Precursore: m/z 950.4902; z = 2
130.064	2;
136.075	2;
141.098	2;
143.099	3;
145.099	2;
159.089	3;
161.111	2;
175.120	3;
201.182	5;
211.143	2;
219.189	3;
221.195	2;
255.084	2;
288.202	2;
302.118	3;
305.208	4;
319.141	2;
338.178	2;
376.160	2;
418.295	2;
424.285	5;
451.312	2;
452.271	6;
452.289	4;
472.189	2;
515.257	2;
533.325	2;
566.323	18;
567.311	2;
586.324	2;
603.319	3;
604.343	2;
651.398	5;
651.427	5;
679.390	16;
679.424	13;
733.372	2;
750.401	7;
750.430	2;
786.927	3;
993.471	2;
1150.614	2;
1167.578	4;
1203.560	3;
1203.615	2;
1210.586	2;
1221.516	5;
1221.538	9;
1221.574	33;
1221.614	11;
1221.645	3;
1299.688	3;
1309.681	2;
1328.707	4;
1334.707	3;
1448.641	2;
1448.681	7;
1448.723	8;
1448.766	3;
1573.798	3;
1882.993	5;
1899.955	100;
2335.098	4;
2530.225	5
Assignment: [+304.2054]-FNIPMNEFPIMSR
Probability: 0.99
PTMs: an iTRAQ 8-plex tag on the N-terminus | Molecular formula: C79[13C]7H134N21[15N]O22S2 | Precursor error: -1.6 ppm | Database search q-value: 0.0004 | Taxon: Arachis hypogaea | Measured neutral mass: 1898.966 Da
Identified fragments: {"1221.574": "y10", "566.323": "b2", "1448.723": "y12", "750.401": "y6", "424.285": "a1", "452.289": "b1", "1203.560": "y10-H2O", "603.319": "y5", "175.120": "y1", "472.189": "int. PMNE", "733.372": "y6-NH3", "376.160": "y3-NH3", "993.471": "y8"}

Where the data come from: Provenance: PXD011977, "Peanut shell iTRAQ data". Taxonomy: Arachis hypogaea. Sample details: run type: fraction series; material: shell; extract: high-pH reversed-phase peptide fraction; itraq channels: mixed treatment conditions. The digest was prepared with trypsin. Run on TripleTOF 5600.